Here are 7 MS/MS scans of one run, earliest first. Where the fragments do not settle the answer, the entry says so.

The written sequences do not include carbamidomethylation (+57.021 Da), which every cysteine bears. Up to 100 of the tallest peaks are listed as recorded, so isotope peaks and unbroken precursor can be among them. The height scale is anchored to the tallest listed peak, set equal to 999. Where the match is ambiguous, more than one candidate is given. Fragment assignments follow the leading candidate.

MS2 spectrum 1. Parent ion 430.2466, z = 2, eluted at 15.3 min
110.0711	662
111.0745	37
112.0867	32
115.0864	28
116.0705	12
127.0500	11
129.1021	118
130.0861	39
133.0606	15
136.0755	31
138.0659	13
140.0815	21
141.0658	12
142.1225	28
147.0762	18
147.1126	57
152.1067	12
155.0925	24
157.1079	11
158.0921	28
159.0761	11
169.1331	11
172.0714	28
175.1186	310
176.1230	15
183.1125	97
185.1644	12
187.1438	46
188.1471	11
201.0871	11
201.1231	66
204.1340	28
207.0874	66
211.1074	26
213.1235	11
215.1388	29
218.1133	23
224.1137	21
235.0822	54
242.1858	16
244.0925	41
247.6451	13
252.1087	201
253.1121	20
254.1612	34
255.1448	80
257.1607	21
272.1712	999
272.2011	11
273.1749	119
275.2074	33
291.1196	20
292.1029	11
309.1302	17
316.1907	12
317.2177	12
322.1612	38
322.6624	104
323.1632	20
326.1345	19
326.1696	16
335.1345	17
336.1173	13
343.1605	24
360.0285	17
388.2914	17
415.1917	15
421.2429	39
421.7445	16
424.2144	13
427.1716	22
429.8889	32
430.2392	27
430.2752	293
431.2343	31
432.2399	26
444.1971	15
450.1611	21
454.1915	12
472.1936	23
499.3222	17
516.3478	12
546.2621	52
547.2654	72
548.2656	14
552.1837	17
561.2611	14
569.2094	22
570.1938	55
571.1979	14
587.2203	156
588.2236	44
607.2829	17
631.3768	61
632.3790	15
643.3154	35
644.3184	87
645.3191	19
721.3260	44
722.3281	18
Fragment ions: 147.11 y1 +K, 275.21 y2 +K, 388.29 y3 +L, 516.35 y4 +Q, 631.38 y5 +D, 316.19 y5^2, 129.10 y1-H2O, 130.09 y1-NH3, 499.32 y4-NH3, 211.11 b2-H2O, 326.13 b3-H2O, 454.19 b4-H2O, 201.12 a2, 421.24 precursor-H2O^2, 421.74 precursor-H2O^2 isotope, 632.38 y5 isotope
Interpretation: EVDQLKK [probable]
Mods: none | Elemental formula: C37H66N10O13 | Matched intensity: 10% | Specificity: one end was not made by the enzyme

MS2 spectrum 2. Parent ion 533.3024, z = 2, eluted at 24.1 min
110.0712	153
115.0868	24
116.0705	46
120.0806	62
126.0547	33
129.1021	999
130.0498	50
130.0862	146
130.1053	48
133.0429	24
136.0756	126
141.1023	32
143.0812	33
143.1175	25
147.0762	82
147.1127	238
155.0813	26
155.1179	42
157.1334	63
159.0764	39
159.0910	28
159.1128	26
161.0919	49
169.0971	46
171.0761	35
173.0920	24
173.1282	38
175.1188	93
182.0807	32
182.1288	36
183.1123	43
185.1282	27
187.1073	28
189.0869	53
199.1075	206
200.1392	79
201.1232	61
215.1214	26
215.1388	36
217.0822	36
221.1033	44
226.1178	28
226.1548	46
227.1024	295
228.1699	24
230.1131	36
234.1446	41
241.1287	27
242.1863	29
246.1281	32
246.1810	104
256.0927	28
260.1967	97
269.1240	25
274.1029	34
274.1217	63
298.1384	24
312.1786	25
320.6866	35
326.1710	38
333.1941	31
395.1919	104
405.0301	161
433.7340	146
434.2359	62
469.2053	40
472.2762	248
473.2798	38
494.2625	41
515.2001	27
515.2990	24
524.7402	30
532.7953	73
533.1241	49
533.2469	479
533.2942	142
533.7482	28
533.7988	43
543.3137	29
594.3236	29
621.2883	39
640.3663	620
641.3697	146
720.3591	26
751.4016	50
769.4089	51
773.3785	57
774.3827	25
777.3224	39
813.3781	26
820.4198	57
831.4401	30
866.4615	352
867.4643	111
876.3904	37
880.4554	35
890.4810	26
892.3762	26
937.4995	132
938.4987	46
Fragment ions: 147.11 y1 +K, 246.18 y2 +V, 472.28 y4 +PE, 543.31 y5 +A, 640.37 y6 +P, 320.69 y6^2, 769.41 y7 +E, 866.46 y8 +P, 433.73 y8^2, 937.50 y9 +A, 200.14 b2 +KA, 594.32 b6, 820.42 b8 +PE, 129.10 y1-H2O, 130.09 y1-NH3, 228.17 y2-H2O, 751.40 y7-H2O, 182.13 b2-H2O, 183.11 b2-NH3, 298.14 internal APE, 326.17 internal PEV, 395.19 internal APEP, 494.26 internal PAPEV, 621.29 internal PEPAPE, 130.11 y1-H2O isotope, 434.24 y8^2 isotope, 473.28 y4 isotope, 641.37 y6 isotope, 867.46 y8 isotope, 938.50 y9 isotope
Interpretation: KAPEPAPEVK [confident]
Mods: none | Elemental formula: C48H80N12O15 | Matched intensity: 51%

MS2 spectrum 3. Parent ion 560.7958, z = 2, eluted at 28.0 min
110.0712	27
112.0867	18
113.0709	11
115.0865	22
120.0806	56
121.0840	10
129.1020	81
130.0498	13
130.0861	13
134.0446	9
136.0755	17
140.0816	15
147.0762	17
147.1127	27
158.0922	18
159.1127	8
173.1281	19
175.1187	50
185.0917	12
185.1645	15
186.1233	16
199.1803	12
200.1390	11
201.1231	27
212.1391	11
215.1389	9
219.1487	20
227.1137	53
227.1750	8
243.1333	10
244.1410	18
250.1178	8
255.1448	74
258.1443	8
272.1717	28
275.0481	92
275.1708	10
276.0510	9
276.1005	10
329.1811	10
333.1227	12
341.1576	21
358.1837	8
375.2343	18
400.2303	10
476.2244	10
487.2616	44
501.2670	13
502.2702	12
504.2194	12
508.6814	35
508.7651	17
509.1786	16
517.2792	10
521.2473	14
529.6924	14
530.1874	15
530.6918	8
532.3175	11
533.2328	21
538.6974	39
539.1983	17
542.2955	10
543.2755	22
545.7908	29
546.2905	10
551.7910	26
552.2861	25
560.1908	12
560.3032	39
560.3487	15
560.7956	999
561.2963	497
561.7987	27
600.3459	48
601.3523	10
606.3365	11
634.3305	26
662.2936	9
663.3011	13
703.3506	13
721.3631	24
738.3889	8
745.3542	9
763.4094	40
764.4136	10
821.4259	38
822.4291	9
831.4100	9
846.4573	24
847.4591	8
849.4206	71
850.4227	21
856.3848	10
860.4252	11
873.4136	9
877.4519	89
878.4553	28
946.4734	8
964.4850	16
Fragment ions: 175.12 y1 +R, 272.17 y2 +P, 400.23 y3 +Q, 487.26 y4 +S, 600.35 y5 +L, 763.41 y6 +Y, 877.45 y7 +N, 517.28 y8^2 +R, 244.14 b2 +SR, 358.18 b3 +N, 521.25 b4 +Y, 634.33 b5 +L, 721.36 b6 +S, 849.42 b7 +Q, 946.47 b8 +P, 158.09 y1-NH3, 255.14 y2-NH3, 860.43 y7-NH3, 508.77 y8-NH3^2, 227.11 b2-NH3, 341.16 b3-NH3, 504.22 b4-NH3, 703.35 b6-H2O, 831.41 b7-H2O, 606.34 a5, 821.43 a7, 551.79 precursor-H2O^2, 560.80 precursor^2, 329.18 internal LSQ, 112.09 imm(R-NH3), 136.08 imm(Y), 561.30 precursor^2 isotope, 561.80 precursor^2 2nd isotope, 601.35 y5 isotope, 764.41 y6 isotope, 822.43 a7 isotope, 850.42 b7 isotope, 878.46 y7 isotope
Interpretation: SRNYLSQPR [confident]
Mods: none | Elemental formula: C47H77N17O15 | Matched intensity: 68% | Specificity: one end was not made by the enzyme

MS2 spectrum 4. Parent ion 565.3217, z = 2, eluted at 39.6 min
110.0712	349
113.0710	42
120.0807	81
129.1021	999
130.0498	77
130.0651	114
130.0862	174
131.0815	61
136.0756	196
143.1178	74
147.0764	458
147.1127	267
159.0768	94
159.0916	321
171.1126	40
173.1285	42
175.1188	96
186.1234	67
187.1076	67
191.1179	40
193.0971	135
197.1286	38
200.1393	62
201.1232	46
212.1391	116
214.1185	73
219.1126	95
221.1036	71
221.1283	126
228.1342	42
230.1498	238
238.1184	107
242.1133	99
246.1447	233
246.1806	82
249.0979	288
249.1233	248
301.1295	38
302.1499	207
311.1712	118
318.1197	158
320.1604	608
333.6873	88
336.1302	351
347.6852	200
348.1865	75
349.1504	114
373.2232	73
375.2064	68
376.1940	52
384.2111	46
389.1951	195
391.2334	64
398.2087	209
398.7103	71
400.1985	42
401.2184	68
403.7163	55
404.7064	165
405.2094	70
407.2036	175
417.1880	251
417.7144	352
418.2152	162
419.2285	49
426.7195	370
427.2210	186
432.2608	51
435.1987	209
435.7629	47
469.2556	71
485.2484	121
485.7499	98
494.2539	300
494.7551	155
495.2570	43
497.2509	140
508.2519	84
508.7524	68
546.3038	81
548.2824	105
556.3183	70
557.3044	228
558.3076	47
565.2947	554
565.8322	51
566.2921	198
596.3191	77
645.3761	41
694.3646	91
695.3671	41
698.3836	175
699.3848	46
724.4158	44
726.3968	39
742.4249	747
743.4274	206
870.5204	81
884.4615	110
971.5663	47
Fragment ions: 147.11 y1 +K, 246.18 y2 +V, 432.26 y3 +W, 546.30 y4 +N, 645.38 y5 +V, 742.42 y6 +P, 870.52 y7 +K, 435.76 y7^2, 971.57 y8 +T, 159.08 b2 +GT, 698.38 b7, 884.46 b8 +W, 129.10 y1-H2O, 130.09 y1-NH3, 242.11 b3-H2O, 131.08 a2, 556.32 precursor-H2O^2, 159.09 imm(W), 699.38 b7 isotope, 743.43 y6 isotope
Interpretation: GTTKPVNWVK [confident]
Mods: none | Elemental formula: C52H84N14O14 | Matched intensity: 25%

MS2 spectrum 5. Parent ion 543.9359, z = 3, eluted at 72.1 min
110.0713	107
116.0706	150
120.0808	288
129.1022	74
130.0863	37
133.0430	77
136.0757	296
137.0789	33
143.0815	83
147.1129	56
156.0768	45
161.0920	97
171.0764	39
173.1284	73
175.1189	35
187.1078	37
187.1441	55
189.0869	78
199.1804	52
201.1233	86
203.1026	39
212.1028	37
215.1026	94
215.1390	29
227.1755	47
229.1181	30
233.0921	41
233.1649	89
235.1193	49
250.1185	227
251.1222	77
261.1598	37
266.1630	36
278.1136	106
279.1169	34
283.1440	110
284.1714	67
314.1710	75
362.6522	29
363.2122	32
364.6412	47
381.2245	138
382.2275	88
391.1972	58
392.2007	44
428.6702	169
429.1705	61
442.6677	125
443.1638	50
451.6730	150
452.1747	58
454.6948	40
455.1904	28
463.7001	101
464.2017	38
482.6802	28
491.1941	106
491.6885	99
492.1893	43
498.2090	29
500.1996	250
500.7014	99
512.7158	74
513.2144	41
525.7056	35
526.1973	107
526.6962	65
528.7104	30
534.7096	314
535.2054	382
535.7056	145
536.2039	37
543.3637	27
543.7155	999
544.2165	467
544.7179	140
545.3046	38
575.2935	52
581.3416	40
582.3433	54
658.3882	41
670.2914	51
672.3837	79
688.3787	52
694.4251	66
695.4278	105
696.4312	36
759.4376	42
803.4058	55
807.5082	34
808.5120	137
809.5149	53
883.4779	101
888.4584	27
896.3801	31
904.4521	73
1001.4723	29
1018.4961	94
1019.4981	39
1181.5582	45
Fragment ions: 147.11 y1 +K, 284.17 y2 +H, 575.29 y4 +YQ, 688.38 y5 +L, 803.41 y6 +D, 904.45 y7 +T, 1018.50 y8 +N, 1181.56 y9 +Y, 189.09 b2 +ST, 129.10 y1-H2O, 130.09 y1-NH3, 266.16 y2-H2O, 1001.47 y8-NH3, 171.08 b2-H2O, 161.09 a2, 110.07 imm(H), 120.08 imm(F), 136.08 imm(Y), 137.08 imm(Y) isotope, 1019.50 y8 isotope
Interpretation: STIFYNTDLYQHK [confident]
Mods: none | Elemental formula: C75H108N18O23 | Matched intensity: 18% | Specificity: one end was not made by the enzyme

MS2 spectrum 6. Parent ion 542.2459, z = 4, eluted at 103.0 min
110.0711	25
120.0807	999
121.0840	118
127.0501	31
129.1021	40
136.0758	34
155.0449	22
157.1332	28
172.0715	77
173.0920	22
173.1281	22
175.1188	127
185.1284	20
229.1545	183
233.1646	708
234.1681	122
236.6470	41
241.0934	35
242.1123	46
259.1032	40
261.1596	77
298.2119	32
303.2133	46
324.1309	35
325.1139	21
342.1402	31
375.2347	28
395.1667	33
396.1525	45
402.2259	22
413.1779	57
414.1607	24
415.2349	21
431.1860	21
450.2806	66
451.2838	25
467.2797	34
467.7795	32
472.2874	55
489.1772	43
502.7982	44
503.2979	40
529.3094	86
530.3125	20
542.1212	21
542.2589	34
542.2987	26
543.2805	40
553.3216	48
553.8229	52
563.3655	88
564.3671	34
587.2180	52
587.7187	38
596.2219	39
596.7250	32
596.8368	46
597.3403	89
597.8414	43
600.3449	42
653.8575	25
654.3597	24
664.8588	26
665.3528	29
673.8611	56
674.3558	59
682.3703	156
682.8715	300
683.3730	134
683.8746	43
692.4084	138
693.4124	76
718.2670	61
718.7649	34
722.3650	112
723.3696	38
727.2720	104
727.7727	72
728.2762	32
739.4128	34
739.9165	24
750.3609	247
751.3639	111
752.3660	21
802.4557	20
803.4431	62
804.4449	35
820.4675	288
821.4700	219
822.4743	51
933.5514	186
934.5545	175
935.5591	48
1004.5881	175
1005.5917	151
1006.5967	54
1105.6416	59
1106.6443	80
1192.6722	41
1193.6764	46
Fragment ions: 175.12 y1 +R, 375.23 y3 +SI, 472.29 y4 +P, 236.65 y4^2, 529.31 y5 +G, 600.34 y6 +A, 489.18 b8^2, 596.22 b10^2 +VD, 727.27 b12^2 +FD, 587.22 b10-H2O^2, 718.27 b12-H2O^2, 242.11 internal GPS, 110.07 imm(H), 120.08 imm(F), 121.08 imm(F) isotope, 530.31 y5 isotope, 587.72 b10-H2O^2 isotope, 596.73 b10^2 isotope, 718.76 b12-H2O^2 isotope, 727.77 b12^2 isotope, 728.28 b12^2 2nd isotope
Interpretation: EHINLGCDVDFDIAGPSIR with a calcium ion in place of two protons (+37.947 Da) (unlocalised) [likely]

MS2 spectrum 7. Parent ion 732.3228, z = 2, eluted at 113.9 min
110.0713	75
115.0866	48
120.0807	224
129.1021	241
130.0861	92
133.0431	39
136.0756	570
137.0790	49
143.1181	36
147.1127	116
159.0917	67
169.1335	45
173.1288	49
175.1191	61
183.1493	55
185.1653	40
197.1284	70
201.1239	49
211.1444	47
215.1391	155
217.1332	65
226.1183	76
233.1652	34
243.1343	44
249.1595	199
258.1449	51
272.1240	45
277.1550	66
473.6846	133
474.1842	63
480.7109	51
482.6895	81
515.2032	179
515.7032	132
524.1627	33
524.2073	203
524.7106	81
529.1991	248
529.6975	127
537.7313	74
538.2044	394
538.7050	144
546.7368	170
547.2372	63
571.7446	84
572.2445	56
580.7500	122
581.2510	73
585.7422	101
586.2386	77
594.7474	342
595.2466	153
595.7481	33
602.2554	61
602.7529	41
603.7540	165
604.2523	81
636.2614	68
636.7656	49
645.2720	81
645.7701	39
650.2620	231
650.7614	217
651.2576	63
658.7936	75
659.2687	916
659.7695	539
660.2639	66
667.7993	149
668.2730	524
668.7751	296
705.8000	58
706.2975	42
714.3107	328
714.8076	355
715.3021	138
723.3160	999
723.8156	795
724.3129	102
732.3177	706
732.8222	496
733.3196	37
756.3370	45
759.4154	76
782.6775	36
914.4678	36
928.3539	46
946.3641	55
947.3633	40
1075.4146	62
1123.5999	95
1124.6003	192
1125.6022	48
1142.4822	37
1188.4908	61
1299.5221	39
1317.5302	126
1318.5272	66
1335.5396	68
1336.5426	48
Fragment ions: 147.11 y1 +K, 667.80 y10^2, 243.13 b2 +EL, 524.16 b4 +E(+37.95)N, 946.36 b7 +FFQ, 1075.41 b8 +E, 1188.49 b9 +L, 1317.53 b10 +E, 129.10 y1-H2O, 130.09 y1-NH3, 258.14 y2-H2O, 602.26 y9-H2O^2, 658.79 y10-H2O^2, 928.35 b7-H2O, 1299.52 b10-H2O, 215.14 a2, 723.32 precursor-H2O^2, 732.32 precursor^2, 120.08 imm(F), 602.75 y9-H2O^2 isotope, 723.82 precursor-H2O^2 isotope, 724.31 precursor-H2O^2 2nd isotope, 732.82 precursor^2 isotope, 733.32 precursor^2 2nd isotope, 947.36 b7 isotope, 1318.53 b10 isotope
Interpretation: ELENFFQELEK + a calcium ion in place of two protons (+37.947 Da) (site open) [possible]

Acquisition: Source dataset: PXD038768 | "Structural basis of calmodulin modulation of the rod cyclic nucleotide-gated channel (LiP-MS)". Organism: Bos taurus. Sample details: material: rod outer segment membranes. Enzyme used for proteolysis: trypsin. Tandem mass spectra were obtained on Orbitrap Exploris 480 by means of HCD fragmentation.